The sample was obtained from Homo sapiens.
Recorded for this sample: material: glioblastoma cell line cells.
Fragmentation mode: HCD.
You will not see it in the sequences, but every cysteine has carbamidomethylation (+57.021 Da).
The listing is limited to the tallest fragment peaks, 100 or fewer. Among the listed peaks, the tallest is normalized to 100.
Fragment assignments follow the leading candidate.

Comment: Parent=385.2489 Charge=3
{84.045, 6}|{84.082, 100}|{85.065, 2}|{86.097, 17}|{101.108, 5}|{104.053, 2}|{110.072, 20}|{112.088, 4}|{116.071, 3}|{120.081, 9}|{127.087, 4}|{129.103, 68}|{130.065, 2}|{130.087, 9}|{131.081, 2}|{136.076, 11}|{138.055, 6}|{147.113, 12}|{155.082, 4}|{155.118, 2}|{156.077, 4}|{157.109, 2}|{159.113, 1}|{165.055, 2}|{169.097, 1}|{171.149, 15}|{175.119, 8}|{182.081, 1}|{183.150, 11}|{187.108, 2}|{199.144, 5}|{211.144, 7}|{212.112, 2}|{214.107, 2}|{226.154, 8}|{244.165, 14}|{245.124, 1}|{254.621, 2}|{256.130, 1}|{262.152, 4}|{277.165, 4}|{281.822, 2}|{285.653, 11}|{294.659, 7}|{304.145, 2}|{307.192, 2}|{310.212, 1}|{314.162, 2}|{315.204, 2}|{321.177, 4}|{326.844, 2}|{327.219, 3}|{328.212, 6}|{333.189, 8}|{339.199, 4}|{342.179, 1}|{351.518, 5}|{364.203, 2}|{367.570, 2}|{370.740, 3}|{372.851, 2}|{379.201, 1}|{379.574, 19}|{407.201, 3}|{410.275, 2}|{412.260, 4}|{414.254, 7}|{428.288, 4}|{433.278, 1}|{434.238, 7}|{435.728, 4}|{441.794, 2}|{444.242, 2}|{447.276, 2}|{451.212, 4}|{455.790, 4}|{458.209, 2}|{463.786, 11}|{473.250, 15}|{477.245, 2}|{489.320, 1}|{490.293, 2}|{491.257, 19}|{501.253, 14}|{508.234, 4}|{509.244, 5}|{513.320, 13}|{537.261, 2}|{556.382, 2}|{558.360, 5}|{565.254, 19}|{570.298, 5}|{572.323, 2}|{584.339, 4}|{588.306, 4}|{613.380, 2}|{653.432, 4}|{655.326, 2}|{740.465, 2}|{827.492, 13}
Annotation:
* 147.113 = y(1)+ +K
* 244.165 = y(2)+ +P
* 315.204 = y(3)+ +A
* 428.288 = y(4)+ +L
* 556.382 = y(5)+ +K
* 653.432 = y(6)+ +P
* 327.219 = y(6)++
* 740.465 = y(7)+ +S
* 370.740 = y(7)++
* 827.492 = y(8)+ +S
* 414.254 = y(8)++
* 463.786 = y(9)++ +V
* 513.320 = y(10)++ +V
* 455.790 = b(9)++
* 129.103 = y(1)-H2O+
* 130.087 = y(1)-NH3+
* 226.154 = y(2)-H2O+
* 410.275 = y(4)-H2O+
* 211.144 = b(2)-NH3+
* 310.212 = b(3)-NH3+
* 155.118 = b(3)-H2O++
* 447.276 = b(9)-NH3++
* 101.108 = a(1)+
* 379.574 = p-NH3+++
* 84.082 = Imm-K-NH3
* 86.097 = Imm-L/I
Ranked matches: {"KVVSSPKLAPK": "confident"}
Molecular formula: C53H96N14O14 | Calculated monoisotopic mass: 1152.7230 Da | Precursor error: +1.6 ppm | Intensity explained: 50% | Backbone bonds with an ion: 10 of 10 | Order not fixed by the main ion series: none